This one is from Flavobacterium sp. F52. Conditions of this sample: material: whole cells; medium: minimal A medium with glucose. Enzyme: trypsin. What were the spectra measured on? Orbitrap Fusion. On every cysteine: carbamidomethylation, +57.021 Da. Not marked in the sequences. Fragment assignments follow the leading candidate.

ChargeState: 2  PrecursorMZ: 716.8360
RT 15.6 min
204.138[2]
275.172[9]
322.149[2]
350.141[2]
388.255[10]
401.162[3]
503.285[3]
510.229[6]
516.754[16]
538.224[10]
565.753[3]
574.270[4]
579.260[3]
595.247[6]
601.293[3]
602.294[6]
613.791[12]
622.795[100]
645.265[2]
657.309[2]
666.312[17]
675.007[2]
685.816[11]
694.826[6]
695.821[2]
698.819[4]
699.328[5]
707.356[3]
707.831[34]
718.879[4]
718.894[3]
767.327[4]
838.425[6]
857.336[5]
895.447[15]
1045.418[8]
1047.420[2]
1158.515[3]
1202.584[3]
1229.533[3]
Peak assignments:
204.138 y2
275.172 y3
388.255 y4
401.162 b4
503.285 y5
510.229 a5
516.754 y10++
538.224 b5
565.753 y11-NH3++
574.270 y11++
595.247 b6
613.791 y12-H2O++
622.795 y12++
657.309 y13-H2O++
666.312 y13++
707.831 precursor-H2O++
767.327 b8
838.425 y8
895.447 y9
1045.418 b10
1158.515 b11
1229.533 b12
Top candidate: TSPDHGTAYDIAGK
Est. probability: 99%
Next best: none found
Error: -3.9 ppm
Share of listed intensity explained: 80%
Bond coverage: 11 of 13
Observed mass: 1431.657 Da
Order not shown by the fragments: T7-A8, G13-K14